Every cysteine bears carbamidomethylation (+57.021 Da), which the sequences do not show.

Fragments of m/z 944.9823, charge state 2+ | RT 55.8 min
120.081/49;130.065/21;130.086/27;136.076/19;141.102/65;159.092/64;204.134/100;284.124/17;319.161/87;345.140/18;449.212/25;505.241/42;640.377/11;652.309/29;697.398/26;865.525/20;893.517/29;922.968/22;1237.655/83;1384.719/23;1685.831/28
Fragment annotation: no ion series assigned
Best match: unassigned
Measured neutral mass: 1887.950 Da

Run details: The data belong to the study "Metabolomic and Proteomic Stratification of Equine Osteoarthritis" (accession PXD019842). Derived from Equus caballus. Conditions of this sample: material: synovial fluid; extract: ProteoMiner depleted. Digestion enzyme: trypsin. Instrument | Q Exactive.